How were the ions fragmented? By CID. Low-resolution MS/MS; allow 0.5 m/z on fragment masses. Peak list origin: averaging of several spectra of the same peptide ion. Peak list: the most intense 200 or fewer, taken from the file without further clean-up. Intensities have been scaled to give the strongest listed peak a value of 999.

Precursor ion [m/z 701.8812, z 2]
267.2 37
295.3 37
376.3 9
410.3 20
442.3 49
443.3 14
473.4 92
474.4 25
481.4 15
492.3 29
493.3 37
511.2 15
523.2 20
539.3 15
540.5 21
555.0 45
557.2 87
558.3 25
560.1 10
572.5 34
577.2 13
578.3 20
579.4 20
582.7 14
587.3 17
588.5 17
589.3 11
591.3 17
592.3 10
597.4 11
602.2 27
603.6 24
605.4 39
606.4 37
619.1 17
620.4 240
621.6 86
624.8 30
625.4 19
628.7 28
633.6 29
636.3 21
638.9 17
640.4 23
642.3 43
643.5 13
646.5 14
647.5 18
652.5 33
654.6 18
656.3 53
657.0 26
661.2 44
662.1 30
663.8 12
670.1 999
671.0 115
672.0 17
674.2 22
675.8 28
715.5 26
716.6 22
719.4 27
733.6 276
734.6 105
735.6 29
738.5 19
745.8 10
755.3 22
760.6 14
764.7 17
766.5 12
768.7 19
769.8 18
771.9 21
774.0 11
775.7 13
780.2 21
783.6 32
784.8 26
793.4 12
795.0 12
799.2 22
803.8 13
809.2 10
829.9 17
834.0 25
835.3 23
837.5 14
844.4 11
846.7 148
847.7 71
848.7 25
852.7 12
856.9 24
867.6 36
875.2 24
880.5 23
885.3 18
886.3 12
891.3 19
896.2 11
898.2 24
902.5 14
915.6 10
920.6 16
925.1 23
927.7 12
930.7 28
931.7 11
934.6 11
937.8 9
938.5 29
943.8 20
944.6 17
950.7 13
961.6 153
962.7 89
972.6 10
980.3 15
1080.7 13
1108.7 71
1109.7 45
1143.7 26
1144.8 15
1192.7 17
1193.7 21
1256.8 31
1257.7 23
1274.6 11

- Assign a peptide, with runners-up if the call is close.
  M[Oxidation]FFDIIFGRLK (0.99)

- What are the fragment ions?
  473.4 y_4+ | 620.4 y_5+ | 733.6 y_6+ | 846.7 y_7+ | 961.6 y_8+ | 1108.7 y_9+ | 295.3 b_2+ | 442.3 b_3+ | 557.2 b_4+ | 670.1 b_5+ | 783.6 b_6+ | 930.7 b_7+ | 1143.7 b_9+ | 1256.8 b_10+ | 267.2 a_2+ | 443.3 b_3+ M+1 | 474.4 y_4+ M+1 | 558.3 b_4+ M+1 | 621.6 y_5+ M+1 | 671.0 b_5+ M+1 | 734.6 y_6+ M+1 | 847.7 y_7+ M+1 | 931.7 b_7+ M+1 | 962.7 y_8+ M+1 | 1109.7 y_9+ M+1 | 1144.8 b_9+ M+1 | 1257.7 b_10+ M+1